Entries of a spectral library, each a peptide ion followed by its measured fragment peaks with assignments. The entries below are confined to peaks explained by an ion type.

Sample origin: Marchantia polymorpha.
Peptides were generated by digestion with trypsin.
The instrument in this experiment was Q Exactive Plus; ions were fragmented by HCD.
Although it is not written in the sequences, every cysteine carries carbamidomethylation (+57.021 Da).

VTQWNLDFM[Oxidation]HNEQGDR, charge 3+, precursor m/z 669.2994
101.071	1.000 (Q immonium)
110.072	0.238 (H immonium)
120.081	0.283 (F immonium)
159.091	0.462 (W immonium)
173.128	0.938 (a2)
175.119	0.784 (y1)
183.112	0.422 (b2-H2O)
200.139	0.281 (int NL-CO)
201.123	0.507 (b2)
228.134	0.195 (int NL)
230.113	0.525 (int TQ)
301.128	0.265 (int WN)
311.171	0.491 (b3-H2O)
347.167	0.253 (y3)
428.186	0.216 (y7^2+)
475.227	0.263 (y4)
575.244	0.564 (y9^2+)
600.757	0.211 (y10-CH4SO^2+)
604.263	0.237 (y5)
632.752	0.529 (y10^2+)
657.294	0.282 (y11-CH4SO^2+)
689.294	0.361 (y11^2+)
714.318	0.352 (y12-CH4SO^2+)
718.312	0.487 (y6)
746.315	0.561 (y12^2+)
807.354	0.545 (y13-CH4SO^2+)
830.843	0.264 (y13-NH3^2+)
839.356	0.902 (y13^2+)
855.367	0.509 (y7)
894.874	0.569 (y14-NH3^2+)
1002.392	0.147 (y8)
1085.468	0.167 (y9-CH4SO)
1149.460	0.201 (y9)
1200.497	0.189 (y10-CH4SO)
1264.494	0.188 (y10)
Chance of being right: 0.99